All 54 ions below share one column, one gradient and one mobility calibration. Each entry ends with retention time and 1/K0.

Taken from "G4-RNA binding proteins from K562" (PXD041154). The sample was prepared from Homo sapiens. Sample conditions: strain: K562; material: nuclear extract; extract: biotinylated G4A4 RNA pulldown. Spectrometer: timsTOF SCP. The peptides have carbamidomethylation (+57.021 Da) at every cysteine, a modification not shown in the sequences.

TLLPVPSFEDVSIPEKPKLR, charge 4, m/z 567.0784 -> 1/K0 0.855, RT 32.3 min
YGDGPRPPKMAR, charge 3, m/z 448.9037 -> 1/K0 0.761, RT 11.3 min
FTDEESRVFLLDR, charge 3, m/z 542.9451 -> 1/K0 0.807, RT 28.3 min
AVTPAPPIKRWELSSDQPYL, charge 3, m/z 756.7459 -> 1/K0 0.905, RT 31.2 min
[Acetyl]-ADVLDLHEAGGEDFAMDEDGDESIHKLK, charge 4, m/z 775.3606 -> 1/K0 0.944, RT 30.9 min
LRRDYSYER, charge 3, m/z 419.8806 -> 1/K0 0.723, RT 9.6 min
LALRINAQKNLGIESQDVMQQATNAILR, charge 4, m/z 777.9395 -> 1/K0 1.012, RT 36.3 min
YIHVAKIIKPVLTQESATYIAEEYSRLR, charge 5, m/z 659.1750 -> 1/K0 0.957, RT 32.3 min
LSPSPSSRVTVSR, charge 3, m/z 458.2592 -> 1/K0 0.708, RT 12.4 min
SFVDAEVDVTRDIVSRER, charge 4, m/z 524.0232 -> 1/K0 0.787, RT 31.4 min
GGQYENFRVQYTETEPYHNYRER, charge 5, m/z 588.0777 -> 1/K0 0.851, RT 20.1 min
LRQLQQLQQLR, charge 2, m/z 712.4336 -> 1/K0 0.995, RT 20.7 min
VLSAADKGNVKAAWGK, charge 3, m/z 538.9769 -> 1/K0 0.853, RT 15.0 min
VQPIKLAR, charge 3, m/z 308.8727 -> 1/K0 0.681, RT 13.9 min
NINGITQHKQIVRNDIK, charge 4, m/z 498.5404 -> 1/K0 0.807, RT 13.2 min
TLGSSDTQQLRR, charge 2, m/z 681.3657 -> 1/K0 0.974, RT 11.7 min
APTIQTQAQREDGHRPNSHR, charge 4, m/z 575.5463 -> 1/K0 0.833, RT 7.8 min
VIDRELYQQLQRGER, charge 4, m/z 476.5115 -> 1/K0 0.783, RT 21.0 min
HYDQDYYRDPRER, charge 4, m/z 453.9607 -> 1/K0 0.753, RT 12.7 min
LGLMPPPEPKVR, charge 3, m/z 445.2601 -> 1/K0 0.744, RT 21.1 min
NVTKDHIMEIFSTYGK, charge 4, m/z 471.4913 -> 1/K0 0.790, RT 30.1 min
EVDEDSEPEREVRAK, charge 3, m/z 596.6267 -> 1/K0 0.829, RT 10.7 min
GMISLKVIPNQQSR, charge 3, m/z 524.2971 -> 1/K0 0.742, RT 23.5 min
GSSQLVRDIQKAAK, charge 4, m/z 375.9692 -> 1/K0 0.725, RT 18.4 min
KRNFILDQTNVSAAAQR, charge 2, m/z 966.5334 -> 1/K0 1.103, RT 18.6 min
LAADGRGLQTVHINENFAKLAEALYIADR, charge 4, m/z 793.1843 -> 1/K0 1.021, RT 39.1 min
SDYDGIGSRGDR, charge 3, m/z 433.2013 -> 1/K0 0.740, RT 12.1 min
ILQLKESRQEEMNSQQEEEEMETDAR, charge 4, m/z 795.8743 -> 1/K0 0.870, RT 21.1 min
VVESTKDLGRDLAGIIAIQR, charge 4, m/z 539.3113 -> 1/K0 0.816, RT 32.6 min
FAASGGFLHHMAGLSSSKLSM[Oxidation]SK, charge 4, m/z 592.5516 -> 1/K0 0.888, RT 23.2 min
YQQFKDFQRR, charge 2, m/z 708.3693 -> 1/K0 0.972, RT 14.4 min
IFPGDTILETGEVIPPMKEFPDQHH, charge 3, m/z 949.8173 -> 1/K0 1.049, RT 35.9 min
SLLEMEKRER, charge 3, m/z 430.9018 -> 1/K0 0.741, RT 14.6 min
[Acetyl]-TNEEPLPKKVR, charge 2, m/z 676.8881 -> 1/K0 0.945, RT 12.9 min
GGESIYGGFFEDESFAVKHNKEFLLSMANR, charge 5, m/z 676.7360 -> 1/K0 0.901, RT 37.9 min
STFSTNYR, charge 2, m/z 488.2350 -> 1/K0 0.811, RT 15.2 min
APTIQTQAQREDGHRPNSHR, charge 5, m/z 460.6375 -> 1/K0 0.737, RT 7.8 min
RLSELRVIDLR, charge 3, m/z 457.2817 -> 1/K0 0.761, RT 22.8 min
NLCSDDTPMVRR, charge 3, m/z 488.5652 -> 1/K0 0.770, RT 15.0 min
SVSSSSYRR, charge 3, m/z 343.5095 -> 1/K0 0.678, RT 6.6 min
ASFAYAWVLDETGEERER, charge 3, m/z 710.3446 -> 1/K0 0.926, RT 34.8 min
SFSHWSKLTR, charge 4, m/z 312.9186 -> 1/K0 0.671, RT 15.9 min
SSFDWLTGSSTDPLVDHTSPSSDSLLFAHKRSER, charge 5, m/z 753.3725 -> 1/K0 0.969, RT 31.6 min
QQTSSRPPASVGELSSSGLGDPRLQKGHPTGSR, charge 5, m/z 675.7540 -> 1/K0 0.949, RT 17.3 min
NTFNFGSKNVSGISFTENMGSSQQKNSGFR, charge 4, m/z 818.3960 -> 1/K0 0.995, RT 27.8 min
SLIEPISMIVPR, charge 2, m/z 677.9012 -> 1/K0 0.962, RT 38.1 min
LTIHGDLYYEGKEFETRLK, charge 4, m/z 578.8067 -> 1/K0 0.823, RT 26.7 min
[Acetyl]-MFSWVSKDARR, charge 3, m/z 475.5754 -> 1/K0 0.752, RT 31.2 min
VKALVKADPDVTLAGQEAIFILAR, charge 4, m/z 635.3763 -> 1/K0 0.926, RT 37.2 min
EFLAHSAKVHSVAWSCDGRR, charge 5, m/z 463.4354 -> 1/K0 0.793, RT 16.1 min
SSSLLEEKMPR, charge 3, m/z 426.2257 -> 1/K0 0.764, RT 18.7 min
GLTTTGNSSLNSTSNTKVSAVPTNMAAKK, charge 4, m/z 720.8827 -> 1/K0 0.962, RT 17.0 min
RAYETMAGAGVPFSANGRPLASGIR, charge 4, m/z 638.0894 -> 1/K0 0.938, RT 24.6 min
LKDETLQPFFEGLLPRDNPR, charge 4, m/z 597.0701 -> 1/K0 0.871, RT 35.7 min